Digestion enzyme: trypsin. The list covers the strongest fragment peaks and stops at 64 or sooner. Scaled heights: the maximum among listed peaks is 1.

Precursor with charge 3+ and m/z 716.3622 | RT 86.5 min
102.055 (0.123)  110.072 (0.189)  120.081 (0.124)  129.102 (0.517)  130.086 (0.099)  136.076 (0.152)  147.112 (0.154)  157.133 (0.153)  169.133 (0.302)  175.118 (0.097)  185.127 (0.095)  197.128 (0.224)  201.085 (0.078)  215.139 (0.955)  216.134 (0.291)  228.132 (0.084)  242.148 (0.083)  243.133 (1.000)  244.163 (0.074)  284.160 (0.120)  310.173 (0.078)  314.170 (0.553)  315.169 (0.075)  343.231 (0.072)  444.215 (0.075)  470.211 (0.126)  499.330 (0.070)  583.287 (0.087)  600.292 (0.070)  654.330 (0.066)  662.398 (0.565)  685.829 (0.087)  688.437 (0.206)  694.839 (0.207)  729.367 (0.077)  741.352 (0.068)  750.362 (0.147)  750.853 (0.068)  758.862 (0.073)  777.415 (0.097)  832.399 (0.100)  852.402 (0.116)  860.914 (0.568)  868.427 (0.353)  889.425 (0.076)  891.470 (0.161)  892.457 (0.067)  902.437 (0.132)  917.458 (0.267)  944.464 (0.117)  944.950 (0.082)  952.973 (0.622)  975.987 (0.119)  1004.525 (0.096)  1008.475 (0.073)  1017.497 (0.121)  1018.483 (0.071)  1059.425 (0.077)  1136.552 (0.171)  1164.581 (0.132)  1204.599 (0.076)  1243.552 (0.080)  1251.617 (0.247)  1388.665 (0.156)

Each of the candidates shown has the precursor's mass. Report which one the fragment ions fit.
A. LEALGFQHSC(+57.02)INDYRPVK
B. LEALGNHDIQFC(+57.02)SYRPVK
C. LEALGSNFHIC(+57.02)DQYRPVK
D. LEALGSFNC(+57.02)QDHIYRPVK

(A)

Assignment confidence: 0.99
What each peak is: imm E = 102.06; imm H = 110.07; imm F = 120.08; y1-H2O = 129.10; y1-NH3 = 130.09; imm Y = 136.08; y1 = 147.11; int. AL-CO = 157.13; int. PV-CO = 169.13; int. AL = 185.13; int. PV = 197.13; int. EA = 201.09; a2 = 215.14; int. IN = 228.13; int. ALG = 242.15; b2 = 243.13; b3 = 314.17; y3 = 343.23; int. GFQH = 470.21; y4 = 499.33; y5 = 662.40; b12^2+ = 685.83; y11^2+ = 694.84; y12-NH3^2+ = 750.36; y12^2+ = 758.86; y6 = 777.42; y13^2+ = 832.40; y14-NH3^2+ = 852.40; y14^2+ = 860.91; y7 = 891.47; y15^2+ = 917.46; y16-NH3^2+ = 944.46; y16^2+ = 952.97; y17-H2O^2+ = 1008.48; y17^2+ = 1017.50; y9 = 1164.58; y10 = 1251.62; y11 = 1388.67